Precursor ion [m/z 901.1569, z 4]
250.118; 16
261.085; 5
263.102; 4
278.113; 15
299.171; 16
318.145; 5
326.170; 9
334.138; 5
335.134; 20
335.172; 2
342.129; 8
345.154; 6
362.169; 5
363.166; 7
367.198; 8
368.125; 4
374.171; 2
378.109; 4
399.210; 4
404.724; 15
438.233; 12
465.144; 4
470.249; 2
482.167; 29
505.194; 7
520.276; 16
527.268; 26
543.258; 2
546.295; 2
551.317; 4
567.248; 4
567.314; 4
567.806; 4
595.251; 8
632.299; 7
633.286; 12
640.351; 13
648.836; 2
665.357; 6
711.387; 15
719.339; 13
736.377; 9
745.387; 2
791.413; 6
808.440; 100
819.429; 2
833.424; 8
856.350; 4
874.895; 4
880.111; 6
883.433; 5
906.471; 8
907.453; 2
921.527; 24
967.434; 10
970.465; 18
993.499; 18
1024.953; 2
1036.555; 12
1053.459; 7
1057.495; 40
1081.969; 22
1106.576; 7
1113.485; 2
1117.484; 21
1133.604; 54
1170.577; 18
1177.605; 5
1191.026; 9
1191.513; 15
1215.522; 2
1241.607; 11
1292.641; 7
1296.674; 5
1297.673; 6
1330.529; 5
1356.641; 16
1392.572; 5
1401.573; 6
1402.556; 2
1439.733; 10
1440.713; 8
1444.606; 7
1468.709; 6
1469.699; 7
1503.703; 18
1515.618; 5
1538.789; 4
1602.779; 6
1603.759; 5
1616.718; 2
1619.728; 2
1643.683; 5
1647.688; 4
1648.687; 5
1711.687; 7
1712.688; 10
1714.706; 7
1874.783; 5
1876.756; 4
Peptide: NYGM[+15.9949]IPEDYKPM[+15.9949]ANDGTGFGDYPDLPAIGAHSR
Probability correct: 90%
Modified residues: oxidation on M4 and oxidation on M12; Elemental formula: C157H229N41O53S2; Calculated monoisotopic mass: 3600.5926 Da; Precursor mass error: +1.6 ppm; Intensity explained: 49%; Bond coverage: 15 of 32; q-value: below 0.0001; From protein: NDUFB8 (MEDL_59024, A0A8S3USR0); Protein positions: 57-89; Taxon: Mytilus edulis; Neutral mass: 3600.598 Da
Interpreted peaks: 250.118 a2, 261.085 b2-NH3, 278.113 b2, 318.145 internal-GM[+15.9949]I, 326.170 internal-PDL, 335.134 b3, 342.129 internal-PED, 363.166 internal-GTGF, 368.125 internal-YGM[+15.9949], 399.210 y3, 404.724 y8++, 465.144 b4-NH3, 470.249 y4, 482.167 b4, 505.194 internal-PEDY, 527.268 y5, 567.314 y11++, 595.251 b5, 633.286 internal-PEDYK, 640.351 y6, 648.836 y12++, 711.387 y7, 791.413 y8-NH3, 808.440 y8, 921.527 y9, 1036.555 y10, 1057.495 y21-NH3++, 1133.604 y11, 1296.674 y12, 1297.673 y12 iso1, 1468.709 y14

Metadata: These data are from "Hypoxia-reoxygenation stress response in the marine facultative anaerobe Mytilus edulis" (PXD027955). Biological source: Mytilus edulis. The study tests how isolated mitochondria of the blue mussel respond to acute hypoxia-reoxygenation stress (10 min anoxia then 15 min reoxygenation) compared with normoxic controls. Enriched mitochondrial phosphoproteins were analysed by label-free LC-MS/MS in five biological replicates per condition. Experimental condition: material: digestive gland mitochondria; extract: phosphoprotein enrichment; treatment: hypoxia-reoxygenation (10 min anoxia, 15 min reoxygenation). Digestion was done with trypsin. Measured on Q Exactive.